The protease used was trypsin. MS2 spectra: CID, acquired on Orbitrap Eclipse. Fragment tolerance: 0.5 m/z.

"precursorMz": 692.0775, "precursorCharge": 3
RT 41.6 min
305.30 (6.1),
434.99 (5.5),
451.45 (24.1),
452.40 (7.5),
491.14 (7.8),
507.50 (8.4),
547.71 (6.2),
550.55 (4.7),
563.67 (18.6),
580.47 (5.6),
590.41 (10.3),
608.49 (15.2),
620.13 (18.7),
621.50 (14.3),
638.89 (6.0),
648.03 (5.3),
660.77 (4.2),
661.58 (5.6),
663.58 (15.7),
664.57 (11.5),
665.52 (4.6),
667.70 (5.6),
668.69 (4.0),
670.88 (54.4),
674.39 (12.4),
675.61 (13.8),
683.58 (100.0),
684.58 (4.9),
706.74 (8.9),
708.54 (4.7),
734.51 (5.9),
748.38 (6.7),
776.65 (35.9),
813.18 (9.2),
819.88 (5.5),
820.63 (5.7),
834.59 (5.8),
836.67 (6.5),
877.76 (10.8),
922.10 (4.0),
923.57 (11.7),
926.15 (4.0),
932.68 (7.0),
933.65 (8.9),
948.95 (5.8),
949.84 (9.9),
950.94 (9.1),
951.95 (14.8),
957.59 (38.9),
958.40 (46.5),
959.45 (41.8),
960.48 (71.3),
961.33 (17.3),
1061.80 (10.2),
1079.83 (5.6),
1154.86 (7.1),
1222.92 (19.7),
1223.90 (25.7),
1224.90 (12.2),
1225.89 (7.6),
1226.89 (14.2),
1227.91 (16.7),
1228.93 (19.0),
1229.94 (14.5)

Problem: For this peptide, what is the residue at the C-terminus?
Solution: That is lysine (K).

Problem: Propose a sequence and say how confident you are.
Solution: (+304.21)-MK(+304.21)QEIQQEK(+304.21)
Conf.: probable

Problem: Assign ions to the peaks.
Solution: 451.45 [y1] | 580.47 [y2] | 708.54 [y3] | 836.67 [y4] | 434.99 [b2^2] | 563.67 [b4^2] | 620.13 [b5^2] | 683.58 [b6^2] | 452.40 [y1 M+1]

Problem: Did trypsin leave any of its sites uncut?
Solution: 1 (after K2).

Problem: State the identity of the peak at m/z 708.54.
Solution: What appears at m/z 708.54 is y3, namely the last 3 residues (QEK), charge 1+.